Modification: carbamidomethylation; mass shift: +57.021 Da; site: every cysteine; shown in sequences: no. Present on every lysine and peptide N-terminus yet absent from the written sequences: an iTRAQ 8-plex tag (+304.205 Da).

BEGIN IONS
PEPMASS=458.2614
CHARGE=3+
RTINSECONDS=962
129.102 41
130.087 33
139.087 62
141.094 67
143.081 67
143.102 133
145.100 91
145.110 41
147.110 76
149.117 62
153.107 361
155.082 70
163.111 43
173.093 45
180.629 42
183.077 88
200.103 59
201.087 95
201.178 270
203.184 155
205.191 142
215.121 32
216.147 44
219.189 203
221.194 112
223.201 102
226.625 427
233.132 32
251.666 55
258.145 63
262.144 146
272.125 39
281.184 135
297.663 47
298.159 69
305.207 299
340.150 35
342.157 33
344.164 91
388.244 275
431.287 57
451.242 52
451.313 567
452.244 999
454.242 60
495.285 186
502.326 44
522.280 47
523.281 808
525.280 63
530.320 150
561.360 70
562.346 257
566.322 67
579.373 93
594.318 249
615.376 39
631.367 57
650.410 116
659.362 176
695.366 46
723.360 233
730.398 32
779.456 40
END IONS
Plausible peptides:
#1 M[Oxidation]AAEAQK (0.99)
Modified residues: oxidation on M1
Formula: C44[13C]14H101N15[15N]2O18S
Matched intensity: 51%
Assigned peaks: 452.244 (b1+) | 523.281 (b2+) | 451.313 (y1+) | 562.346 (y2-NH3+) | 594.318 (b3+) | 723.360 (b4+) | 495.285 (a2+) | 659.362 (b4-CH4SO+) | 530.320 (b3-CH4SO+) | 650.410 (y3+) | 201.087 (internal AE) | 579.373 (y2+) | 183.077 (internal AE-H2O) | 561.360 (y2-H2O+) | 143.081 (internal AA) | 566.322 (a3+) | 200.103 (internal AQ) | 695.366 (a4+) | 173.093 (internal AE-CO) | 779.456 (y4+) | 730.398 (b5-CH4SO+)

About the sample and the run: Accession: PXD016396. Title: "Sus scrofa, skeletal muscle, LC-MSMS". Taxon: Sus scrofa domesticus. The protease used was trypsin. Instrument = Orbitrap Fusion; fragmentation = HCD.